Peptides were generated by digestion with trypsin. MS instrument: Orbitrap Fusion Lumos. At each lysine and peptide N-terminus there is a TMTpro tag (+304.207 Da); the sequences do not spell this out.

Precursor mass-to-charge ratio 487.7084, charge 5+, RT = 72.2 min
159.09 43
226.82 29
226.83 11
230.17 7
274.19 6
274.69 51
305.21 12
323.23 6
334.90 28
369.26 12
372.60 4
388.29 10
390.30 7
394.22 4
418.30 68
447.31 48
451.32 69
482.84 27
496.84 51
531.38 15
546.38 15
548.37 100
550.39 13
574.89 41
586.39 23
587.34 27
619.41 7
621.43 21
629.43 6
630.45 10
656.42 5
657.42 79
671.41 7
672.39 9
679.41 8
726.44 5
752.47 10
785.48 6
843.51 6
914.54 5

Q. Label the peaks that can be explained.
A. [(451.32, "y(1)+"), (621.43, "y(3)+"), (752.47, "y(4)+"), (587.34, "y(9)++"), (672.39, "y(11)++"), (369.26, "b(1)++"), (447.31, "b(3)++"), (496.84, "b(4)++"), (546.38, "b(5)++"), (574.89, "b(6)++"), (305.21, "whole tag")]

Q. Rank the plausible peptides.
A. {"KVGVVGIGGLGHMGIK": 0.99}
Likely co-fragmented peptide: IPAAWAPK/3 at m/z 487.97, with y(2)+ 548.37, b(3)+ 586.39, y(3)+ 619.41, b(4)+ 657.42, b(5)+ 843.51, b(6)+ 914.54